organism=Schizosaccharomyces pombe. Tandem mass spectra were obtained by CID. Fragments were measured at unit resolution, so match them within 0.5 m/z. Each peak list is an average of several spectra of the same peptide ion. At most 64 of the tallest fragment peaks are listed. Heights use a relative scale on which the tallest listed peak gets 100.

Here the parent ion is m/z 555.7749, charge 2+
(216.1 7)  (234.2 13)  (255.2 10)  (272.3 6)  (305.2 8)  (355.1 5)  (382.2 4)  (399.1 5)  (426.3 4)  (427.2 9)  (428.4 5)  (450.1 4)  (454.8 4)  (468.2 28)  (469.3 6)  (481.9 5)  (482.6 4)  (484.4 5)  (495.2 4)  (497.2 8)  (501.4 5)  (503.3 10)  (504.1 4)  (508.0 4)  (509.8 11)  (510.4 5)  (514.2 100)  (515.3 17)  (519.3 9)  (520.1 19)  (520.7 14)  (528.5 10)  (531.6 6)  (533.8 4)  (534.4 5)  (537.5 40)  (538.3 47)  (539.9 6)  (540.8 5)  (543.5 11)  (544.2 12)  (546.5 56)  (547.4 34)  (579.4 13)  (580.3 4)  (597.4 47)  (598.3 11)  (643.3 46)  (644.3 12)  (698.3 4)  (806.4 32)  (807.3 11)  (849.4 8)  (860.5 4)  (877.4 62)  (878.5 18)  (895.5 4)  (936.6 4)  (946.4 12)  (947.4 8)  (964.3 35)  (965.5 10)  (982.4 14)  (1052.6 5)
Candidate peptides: {"REIDEYASK": "very high, 99%"}
PTMs: none
Calculated mass: 1109.5353 Da
Explained intensity: 59%
Source protein: V-type proton ATPase subunit G (vma10, O74174)
Residues: 43-51
Species: Schizosaccharomyces pombe
Order not fixed by the main ion series: R1-I3
Explained peaks:
514.2 b4
877.4 b7
546.5 precursor-H2O²⁺
597.4 y5
643.3 b5
964.3 b8
806.4 b6
468.2 y4
878.5 b7 iso1
515.3 b4 iso1
234.2 y2
946.4 b8-H2O
644.3 b5 iso1
598.3 y5 iso1
807.3 b6 iso1
849.4 a7
305.2 y3
497.2 b4-NH3
216.1 y2-H2O
469.3 y4 iso1
399.1 b3
860.5 b7-NH3
382.2 b3-NH3